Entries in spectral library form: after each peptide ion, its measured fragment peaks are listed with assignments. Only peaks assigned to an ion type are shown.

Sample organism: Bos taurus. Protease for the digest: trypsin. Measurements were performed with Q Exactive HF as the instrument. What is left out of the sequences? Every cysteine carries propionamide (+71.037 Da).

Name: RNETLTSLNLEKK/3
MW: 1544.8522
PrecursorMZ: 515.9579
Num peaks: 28
129.10 54 y1-H2O
130.09 17 y1-NH3
147.11 23 y1
228.14 22 int(LN)
242.12 13 b4-H2O++
275.21 42 y2
316.19 13 y5++
349.18 14 b6-H2O++
358.19 15 b6++
386.24 17 y3-H2O
392.70 19 b7-H2O++
400.19 24 b3
404.25 18 y3
416.25 14 y7++
466.77 14 y8++
483.23 25 b4-H2O
501.24 97 b4
509.95 22 precursor-H2O+++
586.33 23 a5
614.33 100 b5
631.37 52 y5
715.38 13 b6
744.46 40 y6
784.40 28 b7-H2O
802.40 26 b7
831.49 44 y7
915.50 19 b8
932.55 35 y8
Conf.: confident

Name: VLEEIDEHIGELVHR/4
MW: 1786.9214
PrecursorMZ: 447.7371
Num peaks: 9
175.12 34 y1
185.16 100 a2
213.16 22 b2
312.18 25 y2
411.24 24 y3
602.80 70 y10++
659.35 41 y11++
710.39 88 y6
823.48 26 y7
Conf.: confident